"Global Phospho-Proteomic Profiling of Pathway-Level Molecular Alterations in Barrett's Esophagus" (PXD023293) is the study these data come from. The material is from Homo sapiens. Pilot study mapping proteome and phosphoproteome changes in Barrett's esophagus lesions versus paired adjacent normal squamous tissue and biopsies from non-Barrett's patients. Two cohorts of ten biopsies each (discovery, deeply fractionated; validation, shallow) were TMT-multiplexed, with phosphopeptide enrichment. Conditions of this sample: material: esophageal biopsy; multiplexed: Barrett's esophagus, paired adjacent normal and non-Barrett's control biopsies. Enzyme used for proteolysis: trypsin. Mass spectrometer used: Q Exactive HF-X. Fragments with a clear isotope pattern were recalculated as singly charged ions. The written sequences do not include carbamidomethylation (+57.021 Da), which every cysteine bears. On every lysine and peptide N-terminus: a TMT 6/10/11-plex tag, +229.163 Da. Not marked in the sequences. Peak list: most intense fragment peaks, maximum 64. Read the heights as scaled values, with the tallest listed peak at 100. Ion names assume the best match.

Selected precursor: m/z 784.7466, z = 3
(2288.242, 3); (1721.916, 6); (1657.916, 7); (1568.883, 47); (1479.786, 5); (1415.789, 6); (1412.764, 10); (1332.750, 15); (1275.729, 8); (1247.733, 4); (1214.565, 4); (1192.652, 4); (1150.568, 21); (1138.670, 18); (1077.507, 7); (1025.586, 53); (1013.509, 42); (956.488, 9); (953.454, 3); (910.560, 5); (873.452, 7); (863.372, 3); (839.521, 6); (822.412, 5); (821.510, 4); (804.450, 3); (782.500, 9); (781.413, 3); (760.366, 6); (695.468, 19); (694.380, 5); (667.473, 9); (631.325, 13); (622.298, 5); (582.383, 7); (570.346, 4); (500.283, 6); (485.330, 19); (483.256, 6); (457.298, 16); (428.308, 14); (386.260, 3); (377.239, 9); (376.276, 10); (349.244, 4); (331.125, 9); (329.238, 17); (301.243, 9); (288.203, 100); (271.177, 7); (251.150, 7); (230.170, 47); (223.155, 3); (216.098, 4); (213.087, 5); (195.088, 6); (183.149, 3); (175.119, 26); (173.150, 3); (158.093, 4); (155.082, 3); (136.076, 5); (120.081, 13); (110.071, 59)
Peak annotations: y1 175.12, y2 288.20, y4 500.28, y5 631.33, y6 760.37, y7 873.45, y9 1077.51, y10 1214.57, b1 329.24, b2 428.31, b3 485.33, b4 582.38, b5 695.47, b6 782.50, b7 839.52, b8 910.56, b9 1025.59, b10 1138.67, b11 1275.73, b12 1332.75, b13 1479.79, b15 1721.92, y1-17 158.09, y2-17 271.18, y4-17 483.26, y8-64 956.49, y9-64 1013.51, y10-64 1150.57, b7-18 821.51, b13-64 1415.79, b15-64 1657.92, a1 301.24, a5 667.47, a11 1247.73, int GP 155.08, int HG 195.09, int PD 213.09, int SGA 216.10, int LH-28 223.16, int LH 251.15, int SGAD 331.13, immonium H 110.07, whole tag 230.17
Top candidate: VVGPISGADLHGM[+15.9949]LEMPDLR - secure, 99%
PTMs: oxidation on M13 | Monoisotopic mass: 2351.2180 Da | Precursor mass error: -0.0 ppm | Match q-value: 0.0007 | Protein match: Desmoglein-1 (DSG1, Q02413) | Protein positions: 868-887 | Organism: Homo sapiens | Order not shown by the fragments: P17-D18